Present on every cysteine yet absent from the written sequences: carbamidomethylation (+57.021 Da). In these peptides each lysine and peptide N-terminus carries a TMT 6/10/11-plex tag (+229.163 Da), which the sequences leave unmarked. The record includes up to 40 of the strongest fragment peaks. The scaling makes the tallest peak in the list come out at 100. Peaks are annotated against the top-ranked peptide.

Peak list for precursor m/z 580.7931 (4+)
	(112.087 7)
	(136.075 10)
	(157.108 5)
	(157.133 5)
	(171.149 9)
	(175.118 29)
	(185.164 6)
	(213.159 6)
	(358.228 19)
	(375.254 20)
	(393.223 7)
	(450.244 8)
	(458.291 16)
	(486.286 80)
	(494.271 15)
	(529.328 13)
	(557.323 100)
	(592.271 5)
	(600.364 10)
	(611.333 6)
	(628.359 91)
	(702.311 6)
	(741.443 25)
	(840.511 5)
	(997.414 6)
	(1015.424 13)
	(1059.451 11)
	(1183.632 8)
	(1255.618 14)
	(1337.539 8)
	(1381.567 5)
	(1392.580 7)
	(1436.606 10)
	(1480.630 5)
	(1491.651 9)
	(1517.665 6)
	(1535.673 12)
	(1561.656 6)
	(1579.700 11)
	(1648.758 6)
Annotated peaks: 557.323 b4; 628.359 b5; 486.286 b3; 175.118 y1; 741.443 b6; 358.228 b2; 458.291 a3; 494.271 y4; 1255.618 b10; 529.328 a4; 1579.700 y13; 600.364 a5; 136.075 imm(Y); 393.223 y3; 112.087 imm(R-NH3); 213.159 int IV; 185.164 int IV-CO; 611.333 b5-NH3; 1381.567 y11; 592.271 y5-NH3; 1480.630 y12; 157.108 y1-H2O; 840.511 b7
Top hit: GAQAAIVVYDITNQDTFAR with a potassium ion in place of a proton (+37.956 Da); the site is not settled, 90%
Source protein: small monomeric GTPase (NEMVEDRAFT_v1g158216, A7RG79); Species: Nematostella vectensis; Measured neutral mass: 2319.143 Da

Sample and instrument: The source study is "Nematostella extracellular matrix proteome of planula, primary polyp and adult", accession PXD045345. This sample is of Nematostella vectensis origin. Recorded for this sample: material: decellularized mesoglea (extracellular matrix). Proteolytic enzyme: trypsin. Tandem mass spectra were obtained on Q Exactive.